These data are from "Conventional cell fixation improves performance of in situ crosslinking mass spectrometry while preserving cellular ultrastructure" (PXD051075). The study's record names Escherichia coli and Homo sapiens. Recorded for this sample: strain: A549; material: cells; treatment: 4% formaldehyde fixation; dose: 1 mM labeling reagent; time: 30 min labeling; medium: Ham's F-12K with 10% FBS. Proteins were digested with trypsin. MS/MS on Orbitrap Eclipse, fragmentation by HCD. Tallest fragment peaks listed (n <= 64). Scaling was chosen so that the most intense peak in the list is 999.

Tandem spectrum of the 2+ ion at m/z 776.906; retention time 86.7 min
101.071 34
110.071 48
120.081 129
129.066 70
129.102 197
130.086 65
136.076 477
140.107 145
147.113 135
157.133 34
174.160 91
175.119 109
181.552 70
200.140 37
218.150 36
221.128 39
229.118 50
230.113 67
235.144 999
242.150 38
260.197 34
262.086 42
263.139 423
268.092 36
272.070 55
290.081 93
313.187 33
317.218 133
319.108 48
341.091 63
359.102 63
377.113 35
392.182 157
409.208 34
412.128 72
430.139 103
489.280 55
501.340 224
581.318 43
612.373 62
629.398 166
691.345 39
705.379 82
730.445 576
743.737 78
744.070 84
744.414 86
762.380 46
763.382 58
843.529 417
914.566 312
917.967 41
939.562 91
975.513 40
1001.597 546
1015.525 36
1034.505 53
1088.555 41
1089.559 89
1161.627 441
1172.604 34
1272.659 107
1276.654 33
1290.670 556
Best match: YVEC[Carbamidomethyl]SALTQK[Propionyl]GLK [0.90]
Monoisotopic mass: 1551.7967 Da
Bond coverage: 11 of 12
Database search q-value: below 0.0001
Residues the ladder does not order: Y1-V2
Peaks accounted for: imm. Q = 101.07, y1-H2O = 129.10, y1-NH3 = 130.09, imm. Y = 136.08, y1 = 147.11, VE internal = 229.12, TQ internal = 230.11, a2 = 235.14, K[Propionyl]G internal = 242.15, y2 = 260.20, EC[Carbamidomethyl]-CO internal = 262.09, b2 = 263.14, EC[Carbamidomethyl]-H2O internal = 272.07, EC[Carbamidomethyl] internal = 290.08, QK[Propionyl] internal = 313.19, y3 = 317.22, C[Carbamidomethyl]SA internal = 319.11, EC[Carbamidomethyl]S-H2O internal = 359.10, EC[Carbamidomethyl]S internal = 377.11, b3 = 392.18, y4 = 501.34, y10++ = 581.32, y5-NH3 = 612.37, y5 = 629.40, y6 = 730.45, y7 = 843.53, y8 = 914.57, y9 = 1001.60, y10 = 1161.63, y11-H2O = 1272.66, y11 = 1290.67